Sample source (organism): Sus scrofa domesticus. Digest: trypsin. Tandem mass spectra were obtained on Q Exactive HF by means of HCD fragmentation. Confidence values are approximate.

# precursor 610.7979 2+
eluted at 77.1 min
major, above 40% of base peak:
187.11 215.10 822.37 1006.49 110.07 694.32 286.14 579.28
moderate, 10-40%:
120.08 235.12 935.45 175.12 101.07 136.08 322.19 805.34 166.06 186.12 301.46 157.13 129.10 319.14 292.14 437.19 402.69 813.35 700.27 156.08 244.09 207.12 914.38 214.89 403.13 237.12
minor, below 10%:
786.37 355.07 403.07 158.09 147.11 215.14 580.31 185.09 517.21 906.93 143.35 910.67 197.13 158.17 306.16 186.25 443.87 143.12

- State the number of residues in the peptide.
  It has 10 residues.

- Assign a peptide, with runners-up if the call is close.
  #1 DVALQDQEFR, probability 99%

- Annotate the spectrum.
  y1+ (175.12), y2+ (322.19), y4+ (579.28), y5+ (694.32), y6+ (822.37), y7+ (935.45), y8+ (1006.49), b2+ (215.10), b3+ (286.14), y1-NH3+ (158.09), y6-NH3+ (805.34), y6-H2O++ (402.69), a2+ (187.11), internal-QD (244.09), Imm-Q (101.07), Imm-F (120.08)